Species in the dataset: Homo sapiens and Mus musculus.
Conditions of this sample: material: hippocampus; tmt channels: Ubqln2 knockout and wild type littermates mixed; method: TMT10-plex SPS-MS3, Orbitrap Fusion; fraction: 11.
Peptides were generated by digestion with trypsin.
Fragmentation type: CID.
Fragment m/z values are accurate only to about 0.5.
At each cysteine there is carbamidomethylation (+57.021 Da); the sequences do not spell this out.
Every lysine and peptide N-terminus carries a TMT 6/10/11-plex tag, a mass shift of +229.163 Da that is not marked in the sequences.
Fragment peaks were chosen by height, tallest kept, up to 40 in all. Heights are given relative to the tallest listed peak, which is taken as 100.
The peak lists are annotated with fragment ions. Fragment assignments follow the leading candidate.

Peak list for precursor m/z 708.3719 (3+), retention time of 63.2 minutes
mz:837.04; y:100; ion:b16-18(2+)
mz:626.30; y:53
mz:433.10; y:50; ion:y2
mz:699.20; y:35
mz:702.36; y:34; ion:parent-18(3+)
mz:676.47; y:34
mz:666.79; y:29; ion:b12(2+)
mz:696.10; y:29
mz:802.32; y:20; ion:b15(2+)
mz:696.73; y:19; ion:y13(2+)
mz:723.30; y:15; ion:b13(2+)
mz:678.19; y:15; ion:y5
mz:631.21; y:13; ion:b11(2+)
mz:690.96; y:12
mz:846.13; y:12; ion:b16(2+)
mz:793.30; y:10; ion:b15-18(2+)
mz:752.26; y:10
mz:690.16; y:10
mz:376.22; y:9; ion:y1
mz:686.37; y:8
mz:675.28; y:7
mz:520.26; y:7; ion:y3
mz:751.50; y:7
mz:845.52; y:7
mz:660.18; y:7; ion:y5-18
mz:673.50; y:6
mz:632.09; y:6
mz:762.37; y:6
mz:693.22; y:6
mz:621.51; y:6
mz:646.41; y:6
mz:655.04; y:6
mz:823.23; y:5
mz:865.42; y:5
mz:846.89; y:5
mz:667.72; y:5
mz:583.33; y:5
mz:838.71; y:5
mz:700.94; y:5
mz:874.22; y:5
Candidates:
1. NDGSQSDTAVGALGTSGK	90%
Formula: C81[13C]8H149N23[15N]2O34
Error: +1.5 ppm
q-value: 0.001
Protein's organism: Mus musculus
Order not fixed by the main ion series: N1-Q5, S6-G11, G14-T15